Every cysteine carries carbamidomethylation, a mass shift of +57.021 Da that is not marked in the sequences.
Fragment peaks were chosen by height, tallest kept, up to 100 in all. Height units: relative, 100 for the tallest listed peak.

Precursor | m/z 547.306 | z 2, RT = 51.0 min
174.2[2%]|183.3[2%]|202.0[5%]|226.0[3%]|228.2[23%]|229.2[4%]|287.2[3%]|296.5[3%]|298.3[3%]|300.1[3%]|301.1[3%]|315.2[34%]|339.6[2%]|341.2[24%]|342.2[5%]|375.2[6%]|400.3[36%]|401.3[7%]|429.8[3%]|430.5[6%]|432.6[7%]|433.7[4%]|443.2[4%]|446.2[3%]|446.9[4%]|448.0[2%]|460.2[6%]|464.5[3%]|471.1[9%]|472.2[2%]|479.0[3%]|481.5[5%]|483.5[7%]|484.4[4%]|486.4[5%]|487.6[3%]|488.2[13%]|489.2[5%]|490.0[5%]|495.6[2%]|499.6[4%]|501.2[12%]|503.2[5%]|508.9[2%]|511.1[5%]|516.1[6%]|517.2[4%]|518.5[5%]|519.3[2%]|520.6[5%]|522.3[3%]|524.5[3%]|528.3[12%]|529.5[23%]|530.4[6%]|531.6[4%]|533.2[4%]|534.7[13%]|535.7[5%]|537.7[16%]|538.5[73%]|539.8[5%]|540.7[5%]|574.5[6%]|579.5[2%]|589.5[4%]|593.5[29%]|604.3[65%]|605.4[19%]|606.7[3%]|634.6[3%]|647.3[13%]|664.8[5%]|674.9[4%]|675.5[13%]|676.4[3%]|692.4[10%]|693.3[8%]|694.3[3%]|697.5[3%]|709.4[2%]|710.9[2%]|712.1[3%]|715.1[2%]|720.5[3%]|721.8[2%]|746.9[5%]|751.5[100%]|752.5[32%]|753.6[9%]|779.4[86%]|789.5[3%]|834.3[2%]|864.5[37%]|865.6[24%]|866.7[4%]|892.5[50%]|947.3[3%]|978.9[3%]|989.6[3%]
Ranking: {"NSLWYGLLK": "very high"}
Measured neutral mass: 1092.597 Da
Fragment matches: 202.0 b2; 287.2 a3; 315.2 b3; 501.2 b4; 538.5 parent-H2O++; 593.5 y5; 647.3 b5-NH3; 779.4 y6; 892.5 y7

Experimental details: Species of origin: Verticillium longisporum. Conditions of this sample: strain: Vl43; material: culture supernatant (exoproteome); medium: simulated xylem medium; time: 4 days in test medium after 4 days pre-culture. Proteins were digested with trypsin. MS2 spectra: CID, acquired on LTQ Orbitrap Velos. The fragment scans are low resolution (about ±0.5 m/z).